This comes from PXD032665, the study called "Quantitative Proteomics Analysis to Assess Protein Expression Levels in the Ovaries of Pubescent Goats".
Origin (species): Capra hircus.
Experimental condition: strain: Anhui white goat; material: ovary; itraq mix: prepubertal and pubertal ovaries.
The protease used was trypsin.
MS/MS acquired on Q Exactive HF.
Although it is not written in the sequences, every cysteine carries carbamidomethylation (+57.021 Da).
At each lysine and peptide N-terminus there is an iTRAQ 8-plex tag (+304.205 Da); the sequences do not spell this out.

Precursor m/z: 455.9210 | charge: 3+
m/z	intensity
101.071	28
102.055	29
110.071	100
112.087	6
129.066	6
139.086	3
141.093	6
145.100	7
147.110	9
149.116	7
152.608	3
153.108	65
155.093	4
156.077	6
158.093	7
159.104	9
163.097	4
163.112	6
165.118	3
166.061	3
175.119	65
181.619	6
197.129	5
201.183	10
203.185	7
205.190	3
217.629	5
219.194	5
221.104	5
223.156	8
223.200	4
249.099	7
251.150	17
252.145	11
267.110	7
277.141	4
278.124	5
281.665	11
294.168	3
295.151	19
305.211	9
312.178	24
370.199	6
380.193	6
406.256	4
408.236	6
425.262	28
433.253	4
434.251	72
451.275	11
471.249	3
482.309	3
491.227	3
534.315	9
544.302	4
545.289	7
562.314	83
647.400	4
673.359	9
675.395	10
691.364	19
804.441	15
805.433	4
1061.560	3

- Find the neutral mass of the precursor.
  Result 1364.741 Da; calc: (m/z − 1.00728) × 3.

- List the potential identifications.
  {"EQIEHLHR": 0.99}

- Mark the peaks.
  175.12 y1; 312.18 y2; 425.26 y3; 281.67 y4^2; 691.36 y5; 434.25 b1; 562.31 b2; 675.40 b3; 804.44 b4; 471.25 b5^2; 158.09 y1-17; 294.17 y2-18; 295.15 y2-17; 408.24 y3-17; 673.36 y5-18; 544.30 b2-18; 545.29 b2-17; 406.26 a1; 534.32 a2; 647.40 a3; 223.16 int. HL-28; 249.10 int. EH-18; 251.15 int. HL; 267.11 int. EH; 380.19 int. IEH; 101.07 Q immonium; 102.06 E immonium; 110.07 H immonium; 112.09 R-17 immonium; 305.21 intact tag

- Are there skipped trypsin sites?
  No missed sites.

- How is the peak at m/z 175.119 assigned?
  Ion y1 is the peak at m/z 175.119: the last residue (R), charge 1+.

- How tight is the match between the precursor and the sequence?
  Theoretical m/z 455.9229; mass error -4.1 ppm.

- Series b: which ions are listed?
  b1, b2, b3, b4 and b5.